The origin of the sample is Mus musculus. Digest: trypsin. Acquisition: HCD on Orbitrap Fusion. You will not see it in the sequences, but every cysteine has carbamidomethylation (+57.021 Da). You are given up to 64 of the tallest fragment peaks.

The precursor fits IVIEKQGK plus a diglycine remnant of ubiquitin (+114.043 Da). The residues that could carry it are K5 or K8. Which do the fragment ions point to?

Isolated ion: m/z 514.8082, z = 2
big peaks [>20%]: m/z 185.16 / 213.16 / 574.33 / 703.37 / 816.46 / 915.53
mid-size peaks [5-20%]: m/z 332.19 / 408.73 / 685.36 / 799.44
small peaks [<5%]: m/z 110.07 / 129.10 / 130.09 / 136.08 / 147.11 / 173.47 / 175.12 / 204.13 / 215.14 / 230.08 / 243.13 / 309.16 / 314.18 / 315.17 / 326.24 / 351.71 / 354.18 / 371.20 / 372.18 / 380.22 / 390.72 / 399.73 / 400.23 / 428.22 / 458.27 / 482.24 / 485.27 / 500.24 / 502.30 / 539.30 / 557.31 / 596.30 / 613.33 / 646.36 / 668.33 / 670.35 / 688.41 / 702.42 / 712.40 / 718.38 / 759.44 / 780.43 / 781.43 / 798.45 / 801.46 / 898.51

y1+ at 147.11, y2+ at 204.13 and y3+ at 332.19 will fit K5 but will not fit K8. K5 bears the modification, and the peptide is IVIEK[+114.0429]QGK.

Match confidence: 0.99
Marked peaks: 129.10 -> y1-H2O+, 130.09 -> y1-NH3+, 147.11 -> y1+, 185.16 -> a2+, 204.13 -> y2+, 213.16 -> b2+, 215.14 -> int(IE-CO), 243.13 -> int(IE), 314.18 -> y3-H2O+, 315.17 -> y3-NH3+, 326.24 -> b3+, 332.19 -> y3+, 371.20 -> int(K[+114.0429]Q), 399.73 -> y6-H2O++, 408.73 -> y6++, 428.22 -> int(K[+114.0429]QG), 458.27 -> y7++, 482.24 -> int(EK[+114.0429]Q-H2O), 485.27 -> int(IEK[+114.0429]), 500.24 -> int(EK[+114.0429]Q), 557.31 -> y4-NH3+, 574.33 -> y4+, 613.33 -> int(IEK[+114.0429]Q), 685.36 -> y5-H2O+, 703.37 -> y5+, 798.45 -> y6-H2O+, 816.46 -> y6+, 898.51 -> y7-NH3+, 915.53 -> y7+